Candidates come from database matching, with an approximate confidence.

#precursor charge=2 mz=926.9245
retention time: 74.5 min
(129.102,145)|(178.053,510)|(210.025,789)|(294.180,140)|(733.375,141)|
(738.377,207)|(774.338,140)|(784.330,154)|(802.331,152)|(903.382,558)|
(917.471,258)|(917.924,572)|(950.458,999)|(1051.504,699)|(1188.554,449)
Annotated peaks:
y9	950.46
y10	1051.50
b8	903.38
y11	1188.55
y7	738.38
b7-H2O	784.33
b7	802.33
y1-H2O	129.10
a7	774.34
y2	294.18
Peptide call: VDDSTFHTPDGTASQFK (90%)
Calculated mass: 1851.8275 Da
Mass error: +3.7 ppm
Share of listed intensity explained: 62%
Bond coverage: 5 of 16
Protein match: Heme/hemoglobin uptake outer membrane receptor PhuR (phuR, Q9HV88)
Protein positions: 674-690
Taxon: Pseudomonas aeruginosa

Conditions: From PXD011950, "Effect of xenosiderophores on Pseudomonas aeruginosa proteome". Organism: Pseudomonas aeruginosa PAO1. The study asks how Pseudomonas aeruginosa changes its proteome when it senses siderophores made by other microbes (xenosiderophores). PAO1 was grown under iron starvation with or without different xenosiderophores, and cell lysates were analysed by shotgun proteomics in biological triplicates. The enzyme used for digestion was trypsin. Data were collected on Q Exactive.